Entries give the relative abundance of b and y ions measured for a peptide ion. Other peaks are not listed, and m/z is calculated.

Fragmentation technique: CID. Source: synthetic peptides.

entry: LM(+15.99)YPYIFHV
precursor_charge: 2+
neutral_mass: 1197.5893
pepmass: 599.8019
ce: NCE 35
mz: [938.477, 775.414, 261.127, 424.190, 541.262, 543.260, 402.214, 797.390, 469.742, 944.459, 515.298, 255.145, 678.361, 684.306, 521.243, 1085.512, 388.211, 1081.518, 258.152]
intensity: [100, 79, 39, 33, 20, 11, 10, 8, 7, 5, 4, 4, 4, 3, 2, 1, 1, 1, 1]
label: ["y7", "y6", "b2", "b3", "b8++", "y8++", "y3", "b6", "y7++", "b7", "y4", "y2", "y5", "b5", "b4", "y8", "y6++", "b8", "y4++"]

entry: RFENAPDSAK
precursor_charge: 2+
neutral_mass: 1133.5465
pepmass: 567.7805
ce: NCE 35
mz: [830.379, 988.448, 305.182, 618.299, 831.384, 517.262, 917.411, 433.219, 702.342, 547.262, 218.150, 978.453, 459.209, 588.299, 420.209, 715.352, 304.177, 416.196, 494.728, 259.134, 489.730, 309.653, 358.180]
intensity: [100, 47, 46, 43, 37, 18, 18, 11, 11, 9, 5, 5, 4, 4, 2, 2, 2, 1, 1, 1, 1, 1, 1]
label: ["b7", "b9", "y3", "b5", "y8", "y5", "b8", "b3", "y7", "b4", "y2", "y9", "b8++", "y6", "y4", "b6", "b2", "y8++", "b9++", "y5++", "y9++", "b5++", "b6++"]

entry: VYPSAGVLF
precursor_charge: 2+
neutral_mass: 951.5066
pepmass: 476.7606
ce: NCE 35
mz: [787.435, 166.086, 279.170, 674.351, 690.382, 378.239, 447.224, 263.139, 435.260, 575.282, 518.261, 360.192, 506.297, 853.445, 593.329]
intensity: [100, 73, 46, 44, 18, 18, 14, 12, 10, 7, 4, 4, 3, 2, 1]
label: ["b8", "y1", "y2", "b7", "y7", "y3", "b4", "b2", "y4", "b6", "b5", "b3", "y5", "y8", "y6"]

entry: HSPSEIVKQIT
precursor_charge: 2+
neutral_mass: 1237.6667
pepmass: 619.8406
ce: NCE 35
mz: [1014.583, 560.311, 750.378, 551.311, 878.473, 225.098, 489.303, 503.769, 588.372, 651.310, 538.226, 1101.615, 701.456, 361.208, 1006.532, 507.795, 326.158, 439.740, 233.150, 409.183, 917.530, 830.498, 1119.616, 459.269, 322.151, 415.753, 351.231]
intensity: [100, 93, 86, 63, 52, 44, 25, 25, 24, 19, 19, 12, 7, 7, 5, 4, 4, 3, 3, 2, 2, 1, 1, 1, 1, 1, 1]
label: ["y9", "b10++", "b7", "y10++", "b8", "b2", "y4", "b9++", "y5", "b6", "b5", "y10", "y6", "y3", "b9", "y9++", "b6++", "b8++", "y2", "b4", "y8", "y7", "b10", "y8++", "b3", "y7++", "y6++"]

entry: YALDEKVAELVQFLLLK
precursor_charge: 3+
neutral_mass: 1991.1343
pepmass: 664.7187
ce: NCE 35
mz: [879.524, 761.492, 822.982, 810.438, 633.433, 866.980, 860.560, 566.798, 373.281, 923.522, 753.896, 1132.589, 915.043, 616.332, 1019.504, 486.365, 680.361, 235.108, 592.261, 487.326, 430.784, 260.197, 973.644, 381.250, 1231.657, 765.469, 890.462, 819.425, 463.219, 720.356, 348.192, 510.256, 1102.687, 700.947, 587.366, 551.847, 1173.724, 445.735, 1272.793, 410.216, 1359.715, 1506.784, 317.220, 1619.868, 1732.952, 1529.930]
intensity: [100, 62, 28, 25, 25, 24, 23, 21, 16, 15, 15, 15, 15, 14, 11, 10, 10, 8, 7, 7, 6, 6, 5, 4, 4, 4, 4, 4, 3, 3, 3, 3, 2, 2, 2, 2, 1, 1, 1, 1, 1, 1, 1, 1, 1, 1]
label: ["y15++", "y6", "y14++", "b14++", "y5", "b15++", "y7", "b10++", "y3", "b16++", "b13++", "b10", "y16++", "b11++", "b9", "y4", "b12++", "b2", "b5", "y8++", "y7++", "y2", "y8", "y6++", "b11", "y13++", "b8", "b7", "b4", "b6", "b3", "b9++", "y9", "y12++", "y10++", "y9++", "y10", "b8++", "y11", "b7++", "b12", "b13", "y5++", "b14", "b15", "y13"]

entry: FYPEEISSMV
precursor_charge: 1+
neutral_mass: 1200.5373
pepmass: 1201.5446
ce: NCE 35
mz: [1084.466, 891.413, 779.361, 953.425, 866.393, 666.277, 665.317, 1054.476, 537.234, 536.275, 794.360, 423.191, 408.192]
intensity: [100, 90, 46, 32, 24, 8, 3, 2, 2, 1, 1, 1, 1]
label: ["b9", "y8", "b6", "b8", "b7", "b5", "y6", "y9", "b4", "y5", "y7", "y4", "b3"]

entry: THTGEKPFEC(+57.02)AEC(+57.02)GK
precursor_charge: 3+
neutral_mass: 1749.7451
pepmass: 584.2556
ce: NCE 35
mz: [756.827, 706.303, 239.114, 549.223, 564.245, 1097.439, 613.271, 364.165, 340.162, 724.275, 853.318, 802.827, 514.246, 526.226, 677.792, 493.208, 654.321, 694.301, 204.134, 774.316, 449.725, 500.697, 594.261, 1000.386, 362.641, 427.163, 1027.484, 629.780, 898.442, 282.626, 825.356, 376.190, 1225.534, 1411.598, 1187.515, 182.586, 247.107, 199.095]
intensity: [100, 42, 25, 11, 7, 6, 5, 5, 4, 4, 3, 3, 3, 2, 2, 2, 2, 2, 2, 1, 1, 1, 1, 1, 1, 1, 1, 1, 1, 1, 1, 1, 1, 1, 1, 1, 1, 1]
label: ["y13++", "y12++", "b2", "y9++", "y5", "y9", "y10++", "y3", "b3", "y6", "y7", "b14++", "b9++", "b5", "y11++", "y4", "b6", "b12++", "y2", "b13++", "b8++", "y8++", "b10++", "y8", "y6++", "y7++", "b9", "b11++", "b8", "y5++", "y14++", "b7++", "y10", "y12", "b10", "y3++", "y4++", "b4++"]